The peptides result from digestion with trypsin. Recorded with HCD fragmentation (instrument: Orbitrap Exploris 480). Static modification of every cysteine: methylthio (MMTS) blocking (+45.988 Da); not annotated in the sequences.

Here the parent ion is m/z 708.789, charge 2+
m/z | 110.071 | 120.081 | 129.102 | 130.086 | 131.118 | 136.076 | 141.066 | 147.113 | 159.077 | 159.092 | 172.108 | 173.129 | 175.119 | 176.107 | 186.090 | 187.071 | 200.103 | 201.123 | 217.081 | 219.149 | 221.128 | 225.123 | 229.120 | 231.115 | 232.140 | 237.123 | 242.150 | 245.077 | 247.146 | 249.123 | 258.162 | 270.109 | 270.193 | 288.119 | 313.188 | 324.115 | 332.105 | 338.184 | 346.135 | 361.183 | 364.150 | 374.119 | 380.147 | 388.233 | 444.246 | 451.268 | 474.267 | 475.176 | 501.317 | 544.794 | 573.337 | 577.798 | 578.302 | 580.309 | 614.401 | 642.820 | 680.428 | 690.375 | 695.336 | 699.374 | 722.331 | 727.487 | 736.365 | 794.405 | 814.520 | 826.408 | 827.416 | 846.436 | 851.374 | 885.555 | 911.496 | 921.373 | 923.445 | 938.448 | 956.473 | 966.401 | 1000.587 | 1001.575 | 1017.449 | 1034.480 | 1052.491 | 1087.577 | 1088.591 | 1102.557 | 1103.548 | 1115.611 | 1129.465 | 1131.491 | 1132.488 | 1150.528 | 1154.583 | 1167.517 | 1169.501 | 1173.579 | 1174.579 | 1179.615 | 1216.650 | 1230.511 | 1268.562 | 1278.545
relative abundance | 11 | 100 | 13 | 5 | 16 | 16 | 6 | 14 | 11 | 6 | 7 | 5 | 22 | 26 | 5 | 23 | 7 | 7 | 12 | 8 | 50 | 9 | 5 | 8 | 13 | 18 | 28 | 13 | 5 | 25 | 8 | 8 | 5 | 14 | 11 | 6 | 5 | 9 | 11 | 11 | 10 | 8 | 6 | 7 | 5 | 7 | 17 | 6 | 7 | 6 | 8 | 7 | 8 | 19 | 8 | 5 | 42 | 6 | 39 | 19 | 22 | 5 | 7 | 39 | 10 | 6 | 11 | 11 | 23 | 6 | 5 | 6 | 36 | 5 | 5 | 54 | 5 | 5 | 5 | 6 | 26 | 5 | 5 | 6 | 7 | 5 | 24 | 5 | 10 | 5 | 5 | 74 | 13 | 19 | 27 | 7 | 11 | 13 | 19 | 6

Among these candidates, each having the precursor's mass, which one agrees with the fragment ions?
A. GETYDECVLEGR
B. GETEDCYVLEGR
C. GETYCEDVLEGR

A: GETYDECVLEGR. Matching the b and y ions to the spectrum gives 12 for A, 9 for B and 10 for C.

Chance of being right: 90%
Matched peaks: [(175.119, "y1 +R"), (232.140, "y2 +G"), (361.183, "y3 +E"), (474.267, "y4 +L"), (573.337, "y5 +V"), (722.331, "y6 +C"), (851.374, "y7 +E"), (966.401, "y8 +D"), (1129.465, "y9 +Y"), (1230.511, "y10 +T"), (187.071, "b2 +GE"), (288.119, "b3 +T"), (270.109, "b3-18"), (159.077, "a2"), (380.147, "int TYD"), (136.076, "imm. Y")]